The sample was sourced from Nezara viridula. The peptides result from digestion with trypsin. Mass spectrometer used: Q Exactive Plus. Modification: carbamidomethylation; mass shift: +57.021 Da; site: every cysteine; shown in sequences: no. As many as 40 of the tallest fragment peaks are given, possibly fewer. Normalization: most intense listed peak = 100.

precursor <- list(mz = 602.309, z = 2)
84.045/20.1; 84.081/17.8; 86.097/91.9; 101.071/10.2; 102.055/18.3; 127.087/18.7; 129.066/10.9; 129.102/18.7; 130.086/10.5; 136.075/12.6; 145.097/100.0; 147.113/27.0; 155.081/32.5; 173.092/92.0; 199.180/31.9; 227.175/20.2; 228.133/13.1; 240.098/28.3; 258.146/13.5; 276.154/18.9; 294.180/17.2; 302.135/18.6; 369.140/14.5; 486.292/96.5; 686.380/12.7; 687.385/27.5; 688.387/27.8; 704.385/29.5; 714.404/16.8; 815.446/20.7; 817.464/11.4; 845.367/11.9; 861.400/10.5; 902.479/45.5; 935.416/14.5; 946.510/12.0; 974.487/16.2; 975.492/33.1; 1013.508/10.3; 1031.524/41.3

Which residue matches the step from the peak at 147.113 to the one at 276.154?
The gap equals 129.041 and corresponds to glutamate (E), which has a residue mass of 129.043.

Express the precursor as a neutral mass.
Taking the proton mass 1.00728 off the m/z and then multiplying by 2 gives 1202.603 Da.

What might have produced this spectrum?
TAESTLDPLEK
How sure: very strong, 99%

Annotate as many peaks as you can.
147.113 is y1+; 276.154 is y2+; 486.292 is y4+; 714.404 is y6+; 815.446 is y7+; 902.479 is y8+; 1031.524 is y9+; 173.092 is b2+; 302.135 is b3+; 129.102 is y1-H2O+; 130.086 is y1-NH3+; 258.146 is y2-H2O+; 1013.508 is y9-H2O+; 155.081 is b2-H2O+; 145.097 is a2+; 84.045 is imm(E-H2O); 84.081 is imm(K-NH3); 86.097 is imm(L/I); 102.055 is imm(E)

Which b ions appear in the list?
b2 and b3.

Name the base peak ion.
Identity of m/z 145.097: a2+ - the first 2 residues (TA), charge 1+, minus CO.